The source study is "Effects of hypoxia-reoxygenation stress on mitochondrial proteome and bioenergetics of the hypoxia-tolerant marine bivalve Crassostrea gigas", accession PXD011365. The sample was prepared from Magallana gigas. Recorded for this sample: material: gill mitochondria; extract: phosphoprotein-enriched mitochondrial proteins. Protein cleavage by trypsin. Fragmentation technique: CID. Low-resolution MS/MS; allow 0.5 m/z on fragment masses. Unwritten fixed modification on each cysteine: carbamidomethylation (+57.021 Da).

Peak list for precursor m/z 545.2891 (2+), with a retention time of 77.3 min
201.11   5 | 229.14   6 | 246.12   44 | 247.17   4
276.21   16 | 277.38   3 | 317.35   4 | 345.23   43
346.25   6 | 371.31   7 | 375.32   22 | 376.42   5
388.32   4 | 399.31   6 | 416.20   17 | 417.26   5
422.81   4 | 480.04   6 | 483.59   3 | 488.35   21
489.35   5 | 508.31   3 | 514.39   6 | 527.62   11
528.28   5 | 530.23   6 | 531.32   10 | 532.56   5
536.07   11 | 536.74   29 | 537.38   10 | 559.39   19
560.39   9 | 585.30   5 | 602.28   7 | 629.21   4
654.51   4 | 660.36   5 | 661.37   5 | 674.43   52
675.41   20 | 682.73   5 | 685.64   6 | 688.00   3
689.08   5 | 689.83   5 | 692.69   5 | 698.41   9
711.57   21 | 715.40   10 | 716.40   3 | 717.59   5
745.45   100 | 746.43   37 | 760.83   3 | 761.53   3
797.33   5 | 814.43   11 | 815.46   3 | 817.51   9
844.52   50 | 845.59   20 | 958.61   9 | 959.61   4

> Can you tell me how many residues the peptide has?
10 residues in total.

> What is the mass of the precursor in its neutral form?
Result 1088.564 Da; calc: (m/z − 1.00728) × 2.

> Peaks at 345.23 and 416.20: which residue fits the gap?
The step is 70.97; alanine (A) has residue mass 71.04 and matches it.

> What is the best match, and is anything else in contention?
MNVADALVTR (very strong)

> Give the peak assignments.
b2-NH3 at 229.14 | b2 at 246.12 | y2 at 276.21 | a3 at 317.35 | b3 at 345.23 | y3 at 375.32 | y3+i at 376.42 | a4 at 388.32 | b4-NH3 at 399.31 | b4 at 416.20 | b4+i at 417.26 | y8(2+) at 422.81 | y4 at 488.35 | y4+i at 489.35 | b5 at 531.32 | y5 at 559.39 | y5+i at 560.39 | b6-NH3 at 585.30 | b6 at 602.28 | y6 at 674.43 | y6+i at 675.41 | b7-NH3 at 698.41 | b7 at 715.40 | b7+i at 716.40 | y7 at 745.45 | y7+i at 746.43 | b8-NH3 at 797.33 | b8 at 814.43 | b8+i at 815.46 | y8 at 844.52 | y8+i at 845.59 | y9 at 958.61 | y9+i at 959.61

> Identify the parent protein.
cAMP-dependent protein kinase type II regulatory subunit (CGI_10014742, K1R158), residues 281 to 290; it is shared, with other genes numbering 3.

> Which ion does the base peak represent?
It is y7 at m/z 745.45: the last 7 residues (ADALVTR), charge 1+.

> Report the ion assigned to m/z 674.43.
The peak at m/z 674.43 belongs to y6, i.e. the last 6 residues (DALVTR), charge 1+.